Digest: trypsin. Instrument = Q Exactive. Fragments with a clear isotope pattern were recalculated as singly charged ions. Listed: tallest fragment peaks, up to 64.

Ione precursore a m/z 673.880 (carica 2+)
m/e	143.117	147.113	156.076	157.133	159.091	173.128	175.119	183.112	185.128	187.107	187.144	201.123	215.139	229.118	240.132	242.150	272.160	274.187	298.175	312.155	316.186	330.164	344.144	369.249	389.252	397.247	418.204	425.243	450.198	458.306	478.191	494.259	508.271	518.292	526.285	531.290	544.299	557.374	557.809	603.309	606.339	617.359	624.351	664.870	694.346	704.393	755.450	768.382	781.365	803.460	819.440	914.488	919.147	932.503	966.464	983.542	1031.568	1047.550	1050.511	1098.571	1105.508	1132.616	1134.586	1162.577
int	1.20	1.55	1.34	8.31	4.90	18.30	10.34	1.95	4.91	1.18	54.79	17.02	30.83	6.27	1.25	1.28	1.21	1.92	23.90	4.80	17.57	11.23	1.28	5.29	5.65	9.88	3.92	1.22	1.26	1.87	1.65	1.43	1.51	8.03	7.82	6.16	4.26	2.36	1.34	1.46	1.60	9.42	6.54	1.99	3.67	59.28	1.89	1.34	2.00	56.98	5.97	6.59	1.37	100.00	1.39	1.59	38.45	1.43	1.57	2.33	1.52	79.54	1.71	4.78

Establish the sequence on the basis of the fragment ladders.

The neutral mass of the precursor (m/z 673.880, 2+) is 1345.745 Da.

y-ion ladder, read starting at the C-terminus, from H2O plus a proton (19.018):
y1 175.119: +156.101 = R
y3 389.252: +214.133 = tentatively L/I + T, order unknown
y4 518.292: +129.040 = E
y5 617.359: +99.067 = V
y6 704.393: +87.034 = S
y7 803.460: +99.067 = V
y8 932.503: +129.043 = E
y9 1031.568: +99.065 = V
y10 1132.616: +101.048 = T
Between the last y ion and the whole peptide (MH+): 214.14 = tentatively L/I + T, order unknown

Start at 1.007 (a proton) and follow the b series from the N-terminus:
b2 215.139: +214.132 = tentatively L/I + T, order unknown
b3 316.186: +101.047 = T
b5 544.299: +228.113 = tentatively D + L/I, or E + V, or M + P, order unknown

From these steps alone: <214.132>TVEVSVE<214.133>R.

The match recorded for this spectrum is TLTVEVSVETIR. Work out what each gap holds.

TL weighs 214.132, for the gap of 214.132.
TI weighs 214.132, for the gap of 214.133.
Total: 1345.745 Da calculated, 1345.745 Da from the precursor.

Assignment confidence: 99%
Labelled peaks: internal-TV-CO at 173.128; y1 at 175.119; internal-TV-H2O at 183.112; internal-VS at 187.107; a2 at 187.144; internal-TV at 201.123; b2 at 215.139; internal-VE at 229.118; b3-H2O at 298.175; internal-TVE-H2O at 312.155; b3 at 316.186; internal-TVE at 330.164; y3 at 389.252; b4-H2O at 397.247; y4 at 518.292; b5-H2O at 526.285; b5 at 544.299; y10-H2O^2+ at 557.809; y5 at 617.359; parent-H2O^2+ at 664.870; y6 at 704.393; y7 at 803.460; y8-H2O at 914.488; y8 at 932.503; y9 at 1031.568; y10 at 1132.616